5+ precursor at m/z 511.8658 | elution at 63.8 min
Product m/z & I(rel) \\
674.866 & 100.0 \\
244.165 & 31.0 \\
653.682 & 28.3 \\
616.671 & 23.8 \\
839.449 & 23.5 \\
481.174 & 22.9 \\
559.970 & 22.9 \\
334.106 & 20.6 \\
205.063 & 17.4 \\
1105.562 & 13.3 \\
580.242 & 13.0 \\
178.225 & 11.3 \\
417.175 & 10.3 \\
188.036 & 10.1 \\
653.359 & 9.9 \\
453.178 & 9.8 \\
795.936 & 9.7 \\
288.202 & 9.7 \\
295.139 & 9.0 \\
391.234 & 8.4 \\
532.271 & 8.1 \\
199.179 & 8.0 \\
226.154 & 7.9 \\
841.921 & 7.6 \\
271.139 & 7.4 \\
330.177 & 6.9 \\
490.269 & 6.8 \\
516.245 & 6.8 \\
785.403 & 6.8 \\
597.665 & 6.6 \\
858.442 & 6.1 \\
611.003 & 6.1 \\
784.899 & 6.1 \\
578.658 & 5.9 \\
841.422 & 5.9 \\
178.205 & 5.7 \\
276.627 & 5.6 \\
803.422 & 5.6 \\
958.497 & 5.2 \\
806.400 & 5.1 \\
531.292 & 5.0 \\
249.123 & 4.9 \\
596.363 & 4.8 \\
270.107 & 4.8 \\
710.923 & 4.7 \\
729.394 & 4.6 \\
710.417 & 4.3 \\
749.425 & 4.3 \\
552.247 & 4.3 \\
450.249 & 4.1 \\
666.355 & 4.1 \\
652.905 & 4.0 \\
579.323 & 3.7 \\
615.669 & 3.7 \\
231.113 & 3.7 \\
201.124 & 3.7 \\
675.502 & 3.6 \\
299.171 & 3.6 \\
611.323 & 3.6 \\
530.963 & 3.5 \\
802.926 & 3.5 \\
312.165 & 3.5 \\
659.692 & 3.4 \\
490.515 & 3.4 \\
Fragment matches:
201.12,int. LS
205.06,b2
226.15,y2-H2O
244.17,y2
270.11,b3-CH4SO
299.17,int. QGL
330.18,y5-NH3²⁺
334.11,b3
391.23,y3
417.18,b4-CH4SO
450.25,y11³⁺
453.18,a4
481.17,b4
516.25,b5-CH4SO
530.96,y12³⁺
531.29,y12³⁺ M+1
552.25,a5
559.97,y13³⁺
580.24,b5
597.67,y14³⁺
616.67,y15³⁺
666.36,y11-NH3²⁺
674.87,y11²⁺
795.94,y12²⁺
839.45,y13²⁺
Shortlist:
1. GM(+15.99)EFVQGLSK(+114.04)PGRPHQWVFPK (secure, 99%)
Monoisotopic mass: 2554.2903 Da | Precursor error: +0.9 ppm | Backbone bonds with an ion: 11 of 20 | Organism: Homo sapiens | Stretches of unproven order: G1-M2, P11-V18, P20-K21

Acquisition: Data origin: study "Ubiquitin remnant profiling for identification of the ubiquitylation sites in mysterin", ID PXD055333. The sample material stems from Homo sapiens. Experimental condition: strain: HEK293T; material: cells; genotype: mysterin RZ finger mutant (H4509A) overexpression; extract: K-ε-GG ubiquitin remnant peptide enrichment. Digestion enzyme: trypsin. Mass spectrometer Orbitrap Fusion Lumos, fragmentation HCD.